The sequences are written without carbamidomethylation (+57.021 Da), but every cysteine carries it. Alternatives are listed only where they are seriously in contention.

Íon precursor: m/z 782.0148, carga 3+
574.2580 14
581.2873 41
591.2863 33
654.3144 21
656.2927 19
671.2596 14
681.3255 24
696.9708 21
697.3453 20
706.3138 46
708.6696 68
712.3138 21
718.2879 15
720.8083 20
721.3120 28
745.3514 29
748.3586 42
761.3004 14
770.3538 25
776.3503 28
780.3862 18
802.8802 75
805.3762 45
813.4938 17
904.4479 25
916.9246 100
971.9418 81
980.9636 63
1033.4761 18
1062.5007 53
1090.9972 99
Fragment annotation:
574.26 y4-NH3
581.29 y9++
591.29 y4
654.31 y15+++
656.29 b10++
681.33 y11++
706.31 y5
708.67 y16+++
712.31 b11-NH3++
720.81 b11++
721.31 b11++ M+1
745.35 y12++
770.35 b12++
776.35 precursor-NH3+++
802.88 y13++
805.38 y6
904.45 y7
916.92 y14++
971.94 y15-H2O++
980.96 y15++
1033.48 y8
1062.50 y16++
1091.00 y17++
Likeliest peptide: YGYQK[Succinyl]DQAEKEVVDWETR [probable, 90%]
Theoretical neutral mass: 2343.0655 Da
Error: -18.3 ppm
Backbone bonds with an ion: 13 of 17
Order taken from the database: A8-E9, W15-R18

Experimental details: The peptides come from proteins digested with trypsin.